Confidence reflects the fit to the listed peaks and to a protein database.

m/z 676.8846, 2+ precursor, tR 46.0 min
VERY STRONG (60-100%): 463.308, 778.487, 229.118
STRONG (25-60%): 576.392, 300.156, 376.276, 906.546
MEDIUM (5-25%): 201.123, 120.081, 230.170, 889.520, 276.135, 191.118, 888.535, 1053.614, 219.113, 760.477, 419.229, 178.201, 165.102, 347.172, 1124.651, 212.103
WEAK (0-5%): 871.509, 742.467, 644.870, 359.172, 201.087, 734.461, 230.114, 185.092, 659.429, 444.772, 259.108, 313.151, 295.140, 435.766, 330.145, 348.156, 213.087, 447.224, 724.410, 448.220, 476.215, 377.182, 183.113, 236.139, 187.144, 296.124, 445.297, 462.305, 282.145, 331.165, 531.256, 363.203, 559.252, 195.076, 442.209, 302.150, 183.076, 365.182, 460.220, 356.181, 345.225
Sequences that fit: {"VEAFQTTISK[+229.1629]": 0.99}
Mods: a TMT 6/10/11-plex tag on K10; Calculated mass: 1351.7550 Da; Precursor mass error: -0.3 ppm; Matched intensity: 89%; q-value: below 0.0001; Species: Mus musculus; Observed mass: 1351.755 Da; Order not shown by the fragments: V1-E2
Labelled peaks: 376.276 y1 | 463.308 y2 | 576.392 y3 | 778.487 y5 | 906.546 y6 | 1053.614 y7 | 1124.651 y8 | 229.118 b2 | 300.156 b3 | 447.224 b4 | 445.297 y2-H2O | 659.429 y4-H2O | 760.477 y5-H2O | 888.535 y6-H2O | 889.520 y6-NH3 | 444.772 y6-H2O++ | 282.145 b3-H2O | 201.123 a2 | 419.229 a4 | 183.076 EA-H2O internal | 191.118 AF-CO internal | 201.087 EA internal | 212.103 QT-H2O internal | 219.113 AF internal | 230.114 QT internal | 276.135 FQ internal | 330.145 EAF-H2O internal | 347.172 AFQ internal | 348.156 EAF internal | 359.172 FQT-H2O internal | 377.182 FQT internal | 448.220 AFQT internal | 476.215 EAFQ internal | 120.081 F immonium | 230.170 tag ion

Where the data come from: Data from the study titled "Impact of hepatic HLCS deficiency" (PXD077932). The analysed material came from Mus musculus. Sample details: run type: fraction series; material: liver; genotype: Hlcs floxed; time: 24 h fasted; tmt mix: eGFP-injected control and iCre-injected Hlcs liver knockout; fraction: 15. Digestion of the proteins employed trypsin. Fragmentation by HCD; spectra measured on Orbitrap Fusion Lumos.